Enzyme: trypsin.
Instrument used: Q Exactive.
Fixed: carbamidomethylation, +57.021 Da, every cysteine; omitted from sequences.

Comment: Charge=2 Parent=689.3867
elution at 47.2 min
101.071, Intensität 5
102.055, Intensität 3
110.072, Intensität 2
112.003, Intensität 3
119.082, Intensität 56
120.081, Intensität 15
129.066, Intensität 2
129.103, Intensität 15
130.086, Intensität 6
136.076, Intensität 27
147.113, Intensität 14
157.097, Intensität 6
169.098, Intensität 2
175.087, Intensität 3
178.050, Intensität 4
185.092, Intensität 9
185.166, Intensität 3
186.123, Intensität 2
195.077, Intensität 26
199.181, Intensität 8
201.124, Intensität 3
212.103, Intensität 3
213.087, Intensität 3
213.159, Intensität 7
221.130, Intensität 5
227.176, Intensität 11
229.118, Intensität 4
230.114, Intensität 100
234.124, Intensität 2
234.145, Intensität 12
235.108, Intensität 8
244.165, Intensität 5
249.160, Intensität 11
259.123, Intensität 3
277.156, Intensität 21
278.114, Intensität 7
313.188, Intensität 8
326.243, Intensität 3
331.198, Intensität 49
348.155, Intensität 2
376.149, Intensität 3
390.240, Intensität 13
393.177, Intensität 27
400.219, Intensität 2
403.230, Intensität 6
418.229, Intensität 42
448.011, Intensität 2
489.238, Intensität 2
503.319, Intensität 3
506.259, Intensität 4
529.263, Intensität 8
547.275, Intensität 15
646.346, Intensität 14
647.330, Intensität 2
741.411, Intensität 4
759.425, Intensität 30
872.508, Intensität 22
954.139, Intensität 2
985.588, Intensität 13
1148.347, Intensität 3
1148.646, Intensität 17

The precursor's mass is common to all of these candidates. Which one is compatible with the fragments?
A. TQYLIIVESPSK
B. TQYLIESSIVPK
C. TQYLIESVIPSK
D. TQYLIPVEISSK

TQYLIIVESPSK, labeled A.

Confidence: 99%
Peaks accounted for: {"230.114": "b2", "331.198": "y3", "418.229": "y4", "759.425": "y7", "393.177": "b3", "136.076": "imm Y", "872.508": "y8", "277.156": "int YL", "1148.646": "y10", "547.275": "y5", "129.103": "y1-H2O", "646.346": "y6", "147.113": "y1", "390.240": "int YLI", "985.588": "y9", "234.145": "y2", "227.176": "int LI", "249.160": "int YL-CO", "185.092": "int SP", "199.181": "int LI-CO", "529.263": "y5-H2O", "313.188": "y3-H2O", "213.159": "int IV", "157.097": "int SP-CO", "130.086": "y1-NH3", "101.071": "imm Q", "229.118": "int VE", "506.259": "b4", "741.411": "y7-H2O", "213.087": "b2-NH3", "376.149": "b3-NH3", "201.124": "int VE-CO", "212.103": "b2-H2O", "326.243": "int IIV", "185.166": "int IV-CO", "102.055": "imm E", "400.219": "y4-H2O", "489.238": "b4-NH3"}